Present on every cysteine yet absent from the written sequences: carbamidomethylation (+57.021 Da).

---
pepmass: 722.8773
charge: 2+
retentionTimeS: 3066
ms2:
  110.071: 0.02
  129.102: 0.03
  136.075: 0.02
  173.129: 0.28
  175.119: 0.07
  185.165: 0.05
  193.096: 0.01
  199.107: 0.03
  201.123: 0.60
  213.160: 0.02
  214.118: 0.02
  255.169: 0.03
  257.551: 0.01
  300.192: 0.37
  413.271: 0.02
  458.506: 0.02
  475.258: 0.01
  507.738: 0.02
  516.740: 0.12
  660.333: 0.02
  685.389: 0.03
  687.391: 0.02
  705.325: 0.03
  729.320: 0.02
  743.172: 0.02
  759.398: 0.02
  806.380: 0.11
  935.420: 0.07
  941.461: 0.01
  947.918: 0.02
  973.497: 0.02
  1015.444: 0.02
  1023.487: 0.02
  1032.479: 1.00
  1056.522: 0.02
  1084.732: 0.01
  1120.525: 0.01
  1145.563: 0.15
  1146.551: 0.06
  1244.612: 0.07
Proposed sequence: SIVLPETCQIER, probability 99%
Calculated monoisotopic mass: 1443.7392 Da; Mass error: +0.6 ppm; Explained intensity: 86%; Bond coverage: 7 of 11; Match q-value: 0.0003; Neutral mass: 1443.740 Da; Order not fixed by the main ion series: S1-I2, C8-E11
Annotation:
- 173.129: a2
- 175.119: y1
- 185.165: internal IV-CO
- 201.123: b2
- 213.160: internal IV
- 300.192: b3
- 413.271: b4
- 507.738: y8-H2O²⁺
- 516.740: y8²⁺
- 705.325: y5
- 729.320: internal PETCQI
- 806.380: y6
- 935.420: y7
- 1015.444: y8-NH3
- 1032.479: y8
- 1145.563: y9
- 1244.612: y10

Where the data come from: The sample was taken from Bacillus amyloliquefaciens. Sample conditions: strain: Ba168 (CGMCC 6462); material: culture supernatant proteins; medium: inorganic nitrogen medium (glucose, ammonium sulfate); time: 72 h; extract: ammonium sulfate precipitate, tryptic digest. Digestion was done with trypsin. The instrument was Q Exactive.